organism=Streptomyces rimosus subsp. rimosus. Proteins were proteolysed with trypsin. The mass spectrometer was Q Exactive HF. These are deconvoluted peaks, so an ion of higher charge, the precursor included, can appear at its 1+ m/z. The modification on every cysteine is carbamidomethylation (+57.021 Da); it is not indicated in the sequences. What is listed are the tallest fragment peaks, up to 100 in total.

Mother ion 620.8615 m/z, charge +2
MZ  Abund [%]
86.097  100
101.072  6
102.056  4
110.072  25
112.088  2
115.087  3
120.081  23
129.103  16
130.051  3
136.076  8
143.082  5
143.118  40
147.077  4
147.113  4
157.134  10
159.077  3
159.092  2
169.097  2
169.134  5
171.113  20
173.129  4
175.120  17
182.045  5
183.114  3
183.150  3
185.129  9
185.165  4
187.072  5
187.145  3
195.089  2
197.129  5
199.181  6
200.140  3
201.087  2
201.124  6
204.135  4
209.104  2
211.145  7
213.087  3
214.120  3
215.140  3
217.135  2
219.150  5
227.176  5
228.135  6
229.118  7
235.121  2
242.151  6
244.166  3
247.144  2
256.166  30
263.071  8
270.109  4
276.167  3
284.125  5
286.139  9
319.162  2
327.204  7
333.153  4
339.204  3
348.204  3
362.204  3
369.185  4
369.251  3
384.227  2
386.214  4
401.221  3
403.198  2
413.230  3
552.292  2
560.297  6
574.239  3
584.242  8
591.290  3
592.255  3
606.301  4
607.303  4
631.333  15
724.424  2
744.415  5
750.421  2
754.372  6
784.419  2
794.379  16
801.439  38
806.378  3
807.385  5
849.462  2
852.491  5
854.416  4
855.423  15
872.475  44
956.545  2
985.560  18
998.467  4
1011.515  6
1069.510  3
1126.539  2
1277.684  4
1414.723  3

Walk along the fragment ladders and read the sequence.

The precursor ion (m/z 620.8615, charge 2+) has a neutral mass of 1239.708 Da.

y series, reading in from the C-terminus, initial value water plus a proton (19.018):
y1 175.120: +156.102 = R
y2 276.167: +101.047 = T
y3 413.230: +137.063 = H
y4 560.297: +147.067 = F
y5 631.333: +71.036 = A
y6 744.415: +113.082 = L/I
y7 801.439: +57.024 = G
y8 872.475: +71.036 = A
y9 985.560: +113.085 = L/I
Between the last y ion and the whole peptide (MH+): 255.16 = tentatively R + V, order unknown

b ladder, read from the N-terminal end, beginning with a proton (1.007):
b2 143.082: +142.075 = perhaps A + A
b3 256.166: +113.084 = L/I
b4 369.251: +113.085 = L/I

The steps fix (142.075 Da)LLAGLAFHTR, where a mass stands for residues that they leave open. I and L are not distinguished.

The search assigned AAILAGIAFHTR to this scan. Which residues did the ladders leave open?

AA weighs 142.074, for the gap of 142.075.
Whole peptide: calculated 1239.709 Da, measured 1239.708.

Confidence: almost certain
Annotation: 86.10 immonium L/I; 110.07 immonium H; 112.09 immonium R-NH3; 115.09 a2; 120.08 immonium F; 143.08 b2; 143.12 internal GI-CO; 157.13 internal AI-CO; 171.11 internal GI; 175.12 y1; 185.13 internal AI; 199.18 internal IL-CO; 227.18 internal IL; 242.15 internal LAG; 256.17 b3; 276.17 y2; 369.25 b4; 401.22 y7^2+; 413.23 y3; 560.30 y4; 631.33 y5; 744.42 y6; 784.42 y7-NH3; 801.44 y7; 872.48 y8; 985.56 y9